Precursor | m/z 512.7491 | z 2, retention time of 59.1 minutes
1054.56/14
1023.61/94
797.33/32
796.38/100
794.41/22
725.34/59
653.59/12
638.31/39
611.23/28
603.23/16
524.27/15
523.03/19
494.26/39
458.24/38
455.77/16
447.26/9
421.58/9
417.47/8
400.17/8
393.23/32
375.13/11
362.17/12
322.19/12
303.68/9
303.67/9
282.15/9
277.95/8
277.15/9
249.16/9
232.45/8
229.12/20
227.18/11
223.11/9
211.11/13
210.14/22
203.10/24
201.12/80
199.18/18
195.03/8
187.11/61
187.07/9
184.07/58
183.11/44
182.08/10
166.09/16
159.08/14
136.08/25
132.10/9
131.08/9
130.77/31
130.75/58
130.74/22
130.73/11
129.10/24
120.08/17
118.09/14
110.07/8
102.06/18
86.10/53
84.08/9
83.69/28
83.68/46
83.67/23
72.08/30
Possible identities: {"EVASNMARF": "very strong"}
PTMs: none | Monoisotopic mass: 1023.4808 Da | Backbone bonds with an ion: 7 of 8 | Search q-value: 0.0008 | Protein match: Glutamyl-tRNA(Gln) amidotransferase subunit A, mitochondrial (QRSL1, Q9H0R6) | Protein positions: 334-342 | Protein's organism: Homo sapiens | Order taken from the database: E1-V2
Peak identities:
y(7)+ 796.38
a(2)+ 201.12
y(6)+ 725.34
y(5)+ 638.31
y(3)+ 393.23
imm. V 72.08
b(2)+ 229.12
a(1)+ 102.06
imm. F 120.08
y(1)+ 166.09
y(4)+ 524.27
b(2)-H2O+ 211.11
y(2)+ 322.19
b(3)-H2O+ 282.15

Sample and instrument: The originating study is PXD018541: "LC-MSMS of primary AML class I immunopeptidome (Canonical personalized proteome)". This one is from Homo sapiens. Conditions of this sample: material: xenograft tumor from NSG mouse; clinical group: acute myeloid leukemia; extract: MHC class I peptides. Keep in mind that nobody digested this sample with a protease before measuring it. Run on Q Exactive HF.